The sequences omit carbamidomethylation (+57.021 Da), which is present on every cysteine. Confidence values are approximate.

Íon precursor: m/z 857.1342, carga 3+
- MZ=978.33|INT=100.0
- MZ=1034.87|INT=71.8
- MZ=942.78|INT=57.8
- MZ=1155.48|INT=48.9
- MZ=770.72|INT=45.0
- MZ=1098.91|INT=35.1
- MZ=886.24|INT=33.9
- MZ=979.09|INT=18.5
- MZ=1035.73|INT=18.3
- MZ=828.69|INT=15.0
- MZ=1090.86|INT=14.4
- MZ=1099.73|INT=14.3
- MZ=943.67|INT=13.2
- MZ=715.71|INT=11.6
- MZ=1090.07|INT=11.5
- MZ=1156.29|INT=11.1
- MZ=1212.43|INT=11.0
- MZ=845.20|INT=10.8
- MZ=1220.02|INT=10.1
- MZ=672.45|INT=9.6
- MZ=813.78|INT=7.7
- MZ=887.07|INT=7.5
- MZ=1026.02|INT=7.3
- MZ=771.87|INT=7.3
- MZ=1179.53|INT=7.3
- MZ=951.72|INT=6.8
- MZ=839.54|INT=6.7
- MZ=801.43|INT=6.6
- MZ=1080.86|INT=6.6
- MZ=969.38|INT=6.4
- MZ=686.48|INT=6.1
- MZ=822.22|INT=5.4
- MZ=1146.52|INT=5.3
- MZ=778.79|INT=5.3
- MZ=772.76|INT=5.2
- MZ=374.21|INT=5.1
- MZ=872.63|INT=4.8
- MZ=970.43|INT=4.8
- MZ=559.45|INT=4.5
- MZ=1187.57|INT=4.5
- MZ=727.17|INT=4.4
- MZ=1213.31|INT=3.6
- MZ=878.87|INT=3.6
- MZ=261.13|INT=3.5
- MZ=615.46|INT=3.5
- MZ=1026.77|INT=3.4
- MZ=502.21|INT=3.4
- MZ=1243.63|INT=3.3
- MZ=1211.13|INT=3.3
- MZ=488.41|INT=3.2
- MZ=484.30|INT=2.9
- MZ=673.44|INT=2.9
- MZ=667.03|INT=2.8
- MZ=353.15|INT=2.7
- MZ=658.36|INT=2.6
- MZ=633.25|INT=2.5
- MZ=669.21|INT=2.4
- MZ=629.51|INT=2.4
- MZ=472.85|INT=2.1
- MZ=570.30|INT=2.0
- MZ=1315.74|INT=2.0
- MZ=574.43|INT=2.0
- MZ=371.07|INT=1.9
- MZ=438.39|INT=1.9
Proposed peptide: MELQLAIDLLNKEDAAELANKVK
Posterior probability: 99%
Formula: C112H193N29O37S
Matched intensity: 66%
Backbone bonds with an ion: 16 of 22
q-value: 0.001
Taxon: Staphylococcus aureus
Observed mass: 2568.381 Da
Order taken from the database: L3-Q4, E13-A15, N20-V22
Explained peaks:
261.13 → b2
484.30 → b4-H2O
488.41 → y4
502.21 → b4
559.45 → y5
615.46 → b5
672.45 → y6
673.44 → y6 13C
686.48 → b6
715.71 → y13^2
770.72 → y21^3
801.43 → y7
828.69 → y15^2
872.63 → y8
886.24 → y16^2
942.78 → y17^2
978.33 → y18^2
1034.87 → y19^2
1098.91 → y20^2 or b20^2
1155.48 → y21^2
1187.57 → y11
1212.43 → b22^2
1220.02 → y22^2
1315.74 → y12

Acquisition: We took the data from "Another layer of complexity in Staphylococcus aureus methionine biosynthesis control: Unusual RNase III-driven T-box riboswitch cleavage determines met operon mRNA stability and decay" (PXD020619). The sample was prepared from Staphylococcus aureus subsp. aureus str. Newman. The sample: strain: Newman; material: cells; medium: chemically defined medium without methionine; treatment: methionine addition after methionine deprivation; dose: 10 mM methionine. The protease used was trypsin. The fragment scans are low resolution (about ±0.5 m/z).